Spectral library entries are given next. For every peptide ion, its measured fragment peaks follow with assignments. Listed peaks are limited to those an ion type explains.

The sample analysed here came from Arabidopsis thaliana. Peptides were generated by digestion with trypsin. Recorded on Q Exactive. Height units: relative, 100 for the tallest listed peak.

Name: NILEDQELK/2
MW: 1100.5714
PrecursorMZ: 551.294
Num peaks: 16
147.11 4 y1
200.14 84 a2
228.13 19 b2
258.11 2 int. QE
260.19 7 y2
341.22 3 b3
355.12 3 int. EDQ-18
358.16 2 int. LED
371.23 2 y3-18
373.13 6 int. EDQ
389.24 4 y3
517.29 8 y4
632.32 13 y5
761.37 39 y6
856.43 9 y7-18
874.45 100 y7
ID confidence: confident

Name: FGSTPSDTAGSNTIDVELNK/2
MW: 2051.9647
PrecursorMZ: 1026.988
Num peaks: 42
147.11 3 y1
185.09 2 int. PS
205.10 11 b2
244.13 4 y2-17
261.15 17 y2
274.12 6 b3-18
292.13 6 b3
300.12 12 int. PSD
344.14 2 int. DVE
365.18 3 a4
374.24 17 y3
375.16 19 b4-18
393.17 6 b4
401.17 7 int. TPSD
444.21 3 int. NTID
472.20 6 int. PSDTA
485.27 3 y4-18
503.28 25 y4
529.22 3 int. PSDTAG
602.35 13 y5
692.29 5 b7
717.38 24 y6
775.33 4 b8-18
793.34 2 b8
822.39 20 y16-17^2+
830.90 100 y16^2+
864.38 4 b9
872.41 6 y17-18^2+
881.42 16 y17^2+
931.51 9 y8
1017.98 17 p-18^2+
1045.55 12 y9
1132.57 13 y10
1189.60 52 y11
1260.63 34 y12
1318.59 3 b14-18
1361.69 30 y13
1451.61 6 b15
1476.71 17 y14
1563.74 17 y15
1642.78 10 y16-18
1660.79 94 y16
ID confidence: confident

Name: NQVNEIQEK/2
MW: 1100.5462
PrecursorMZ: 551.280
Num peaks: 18
147.11 9 y1
226.08 29 b2-17
230.11 8 int. QE-28
243.11 70 b2
258.10 6 int. QE
258.14 9 y2-18
276.15 12 y2
325.15 7 b3-17
342.17 16 b3
343.16 11 int. VNE
386.20 16 y3-18
387.19 10 y3-17
404.21 23 y3
456.24 6 int. VNEI
517.30 20 y4
742.37 7 y6-18
760.38 86 y6
859.45 100 y7
ID confidence: confident

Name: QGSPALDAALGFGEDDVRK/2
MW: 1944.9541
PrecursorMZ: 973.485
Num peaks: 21
169.10 4 int. PA
397.21 7 int. PALD
402.28 9 y3
424.18 9 b5-17
517.31 4 y4
537.27 5 b6-17
651.31 5 b7-18
723.32 5 b8-17
818.40 10 y7
837.42 27 y16^2+
871.93 5 y17-18^2+
880.94 6 y17^2+
964.97 100 p-17^2+
1022.49 28 y9
1135.57 16 y10
1206.61 14 y11
1277.64 18 y12
1392.67 22 y13
1505.75 11 y14
1673.85 14 y16
1742.85 6 y17-18
ID confidence: confident